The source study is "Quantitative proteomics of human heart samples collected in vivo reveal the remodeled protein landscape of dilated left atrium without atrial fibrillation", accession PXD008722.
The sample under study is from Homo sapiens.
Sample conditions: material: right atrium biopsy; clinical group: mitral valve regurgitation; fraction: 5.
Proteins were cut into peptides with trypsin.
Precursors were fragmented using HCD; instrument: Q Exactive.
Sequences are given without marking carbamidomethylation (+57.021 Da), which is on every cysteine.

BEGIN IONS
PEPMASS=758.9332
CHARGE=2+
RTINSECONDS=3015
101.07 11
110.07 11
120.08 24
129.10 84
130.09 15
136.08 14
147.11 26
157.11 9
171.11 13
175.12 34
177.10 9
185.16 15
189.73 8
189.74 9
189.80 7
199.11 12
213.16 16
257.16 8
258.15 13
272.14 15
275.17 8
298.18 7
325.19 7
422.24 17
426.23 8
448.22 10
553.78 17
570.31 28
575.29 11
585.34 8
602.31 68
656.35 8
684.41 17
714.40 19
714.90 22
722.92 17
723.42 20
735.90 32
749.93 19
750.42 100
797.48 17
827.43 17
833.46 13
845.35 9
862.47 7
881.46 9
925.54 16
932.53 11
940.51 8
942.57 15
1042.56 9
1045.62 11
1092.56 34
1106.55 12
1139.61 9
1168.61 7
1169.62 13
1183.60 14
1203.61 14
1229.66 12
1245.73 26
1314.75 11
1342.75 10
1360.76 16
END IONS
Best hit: RDSLLVIQW(+3.99)NIR
Confidence: 0.85
Modifications: oxidation to kynurenine on W9
Chemical formula: C67H113N21O19
Theoretical neutral mass: 1515.8522 Da
Precursor mass error: -0.2 ppm
Share of listed intensity explained: 33%
Cleavages seen: 9 of 11
Source protein: Myosin-7 (MYH7, P12883)
Position in protein: 808-819
Precursor neutral mass: 1515.852 Da
Order not fixed by the main ion series: S3-L4, W9-N10
What each peak is: 101.07 is imm Q | 157.11 is y1-H2O | 175.12 is y1 | 272.14 is b2 | 575.29 is y4-NH3 | 585.34 is b5 | 684.41 is b6 | 749.93 is prec-H2O^2 | 750.42 is prec-NH3^2 | 797.48 is b7 | 833.46 is y6 | 925.54 is b8 | 932.53 is y7 | 1045.62 is y8 | 1229.66 is b10 | 1245.73 is y10 | 1314.75 is a11 | 1342.75 is b11 | 1360.76 is y11